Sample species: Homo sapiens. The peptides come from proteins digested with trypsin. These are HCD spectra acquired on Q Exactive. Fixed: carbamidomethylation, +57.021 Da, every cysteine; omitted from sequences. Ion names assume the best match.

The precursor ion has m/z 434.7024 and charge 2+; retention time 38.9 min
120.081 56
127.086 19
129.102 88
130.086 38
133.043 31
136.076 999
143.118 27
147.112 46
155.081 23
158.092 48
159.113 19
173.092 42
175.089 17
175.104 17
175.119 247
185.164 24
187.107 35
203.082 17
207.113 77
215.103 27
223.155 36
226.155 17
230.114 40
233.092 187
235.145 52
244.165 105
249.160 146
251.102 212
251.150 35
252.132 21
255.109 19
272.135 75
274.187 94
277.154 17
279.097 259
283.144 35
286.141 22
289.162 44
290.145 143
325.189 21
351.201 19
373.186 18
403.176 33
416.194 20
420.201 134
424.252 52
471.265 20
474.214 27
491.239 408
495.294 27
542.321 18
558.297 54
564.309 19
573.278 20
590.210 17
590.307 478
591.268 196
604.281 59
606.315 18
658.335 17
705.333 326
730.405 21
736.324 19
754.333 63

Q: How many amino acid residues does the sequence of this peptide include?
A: Peptide length = 7 residues.

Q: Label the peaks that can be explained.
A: 175.119: y(1)+, 289.162: y(2)+, 420.201: y(3)+, 491.239: y(4)+, 590.307: y(5)+, 705.333: y(6)+, 279.097: b(2)+, 158.092: y(1)-NH3+, 272.135: y(2)-NH3+, 403.176: y(3)-NH3+, 474.214: y(4)-NH3+, 573.278: y(5)-NH3+, 251.102: a(2)+, 175.089: internal AM-CO, 187.107: internal DV-CO, 203.082: internal AM, 215.103: internal DV, 286.141: internal DVA, 416.194: internal VAMN, 136.076: immonium Y

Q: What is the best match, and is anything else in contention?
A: YDVAMNR - very high